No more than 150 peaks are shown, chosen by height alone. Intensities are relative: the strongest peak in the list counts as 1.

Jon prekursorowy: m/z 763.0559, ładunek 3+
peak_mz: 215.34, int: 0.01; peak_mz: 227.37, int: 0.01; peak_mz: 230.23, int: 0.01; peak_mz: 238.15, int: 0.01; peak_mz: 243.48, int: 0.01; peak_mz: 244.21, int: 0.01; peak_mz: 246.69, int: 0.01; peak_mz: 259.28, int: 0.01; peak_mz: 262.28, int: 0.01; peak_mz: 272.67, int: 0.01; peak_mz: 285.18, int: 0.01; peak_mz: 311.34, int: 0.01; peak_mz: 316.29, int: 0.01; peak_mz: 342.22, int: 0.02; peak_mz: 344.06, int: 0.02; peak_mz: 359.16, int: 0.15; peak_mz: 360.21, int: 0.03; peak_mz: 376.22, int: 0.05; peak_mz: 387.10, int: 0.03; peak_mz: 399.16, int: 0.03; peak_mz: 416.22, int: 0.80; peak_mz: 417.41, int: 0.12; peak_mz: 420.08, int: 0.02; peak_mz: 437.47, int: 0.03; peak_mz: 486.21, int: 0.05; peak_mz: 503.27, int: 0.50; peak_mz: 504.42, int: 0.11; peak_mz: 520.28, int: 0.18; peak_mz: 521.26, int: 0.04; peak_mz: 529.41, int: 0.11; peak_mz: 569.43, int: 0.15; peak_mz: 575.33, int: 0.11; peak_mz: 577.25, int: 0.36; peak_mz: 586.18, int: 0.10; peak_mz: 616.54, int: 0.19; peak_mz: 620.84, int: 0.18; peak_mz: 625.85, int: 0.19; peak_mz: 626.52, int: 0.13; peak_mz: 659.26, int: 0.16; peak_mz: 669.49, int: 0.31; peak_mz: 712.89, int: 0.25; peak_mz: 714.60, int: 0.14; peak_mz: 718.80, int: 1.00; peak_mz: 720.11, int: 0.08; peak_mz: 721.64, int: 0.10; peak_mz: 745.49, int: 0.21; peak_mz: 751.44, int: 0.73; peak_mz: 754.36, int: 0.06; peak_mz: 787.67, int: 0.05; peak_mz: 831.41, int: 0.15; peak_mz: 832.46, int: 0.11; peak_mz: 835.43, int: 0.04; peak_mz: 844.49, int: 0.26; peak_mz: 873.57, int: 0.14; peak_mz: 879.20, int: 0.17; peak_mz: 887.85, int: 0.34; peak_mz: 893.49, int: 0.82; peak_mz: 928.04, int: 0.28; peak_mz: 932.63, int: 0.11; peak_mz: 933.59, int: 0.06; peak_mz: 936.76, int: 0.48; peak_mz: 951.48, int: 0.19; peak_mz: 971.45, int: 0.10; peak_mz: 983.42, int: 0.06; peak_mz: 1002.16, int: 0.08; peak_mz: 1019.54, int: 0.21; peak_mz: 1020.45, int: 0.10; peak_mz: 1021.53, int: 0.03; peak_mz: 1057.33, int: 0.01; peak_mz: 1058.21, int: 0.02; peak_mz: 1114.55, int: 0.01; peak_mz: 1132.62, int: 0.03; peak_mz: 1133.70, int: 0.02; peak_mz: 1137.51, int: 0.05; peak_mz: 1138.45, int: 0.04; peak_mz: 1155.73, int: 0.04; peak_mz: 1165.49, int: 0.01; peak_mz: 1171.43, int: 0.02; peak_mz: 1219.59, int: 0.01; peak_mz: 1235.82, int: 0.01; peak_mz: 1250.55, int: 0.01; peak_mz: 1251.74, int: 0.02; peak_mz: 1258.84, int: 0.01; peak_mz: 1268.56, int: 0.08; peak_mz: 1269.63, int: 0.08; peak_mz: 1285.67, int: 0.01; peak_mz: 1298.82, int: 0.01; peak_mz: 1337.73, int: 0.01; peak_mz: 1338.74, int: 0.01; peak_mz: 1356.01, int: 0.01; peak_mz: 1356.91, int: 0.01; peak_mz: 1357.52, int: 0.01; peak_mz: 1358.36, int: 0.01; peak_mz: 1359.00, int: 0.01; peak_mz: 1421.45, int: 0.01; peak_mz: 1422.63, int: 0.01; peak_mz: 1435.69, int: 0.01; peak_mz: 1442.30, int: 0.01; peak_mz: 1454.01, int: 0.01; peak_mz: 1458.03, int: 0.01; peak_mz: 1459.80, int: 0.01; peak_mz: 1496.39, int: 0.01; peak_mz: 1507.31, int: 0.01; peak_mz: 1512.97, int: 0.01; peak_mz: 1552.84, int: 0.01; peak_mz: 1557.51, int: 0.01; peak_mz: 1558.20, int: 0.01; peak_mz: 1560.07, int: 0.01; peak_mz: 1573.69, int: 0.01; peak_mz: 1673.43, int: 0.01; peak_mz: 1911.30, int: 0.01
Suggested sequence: (+229.16)-LFSLS(+79.97)NPSLSTTNLSGPSR
Estimated confidence: moderate
Lower-ranked matches: (+229.16)-LFS(+79.97)LSNPSLSTTNLSGPSR - very weak
Localization is not certain.
Protein match: CREB-regulated transcription coactivator 3 (CRTC3, Q6UUV7)
Species: Homo sapiens
Precursor neutral mass: 2286.146 Da
Fragment assignments for the first candidate: y3 at 359.16; y4 at 416.22; y5 at 503.27; y8 at 831.41; y9 at 932.63; y10 at 1019.54; y11 at 1132.62; y12 at 1219.59; y13²⁺ at 659.26; b3 at 577.25; b6 at 971.45; b8 at 1155.73; b9 at 1268.56; b15²⁺ at 936.76; y3-NH3 at 342.22; y4-NH3 at 399.16; b6-H3PO4 at 873.57; b8-H2O at 1137.51; b8-H3PO4²⁺ at 529.41; b9-H3PO4²⁺ at 586.18; b9-H2O²⁺ at 625.85; b10-H2O²⁺ at 669.49; b11-H2O²⁺ at 720.11; b12-H3PO4 at 1459.80; b13-H3PO4²⁺ at 787.67; b15-H3PO4²⁺ at 887.85; y3 M+1 at 360.21; y4 M+1 at 417.41; y5 M+1 at 504.42; y9 M+1 at 933.59; y10 M+1 at 1020.45; y11 M+1 at 1133.70

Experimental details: Biological source: Homo sapiens. Proteolysis was carried out with trypsin. Measured on Orbitrap Fusion Lumos. Fragments were measured at unit resolution, so match them within 0.5 m/z.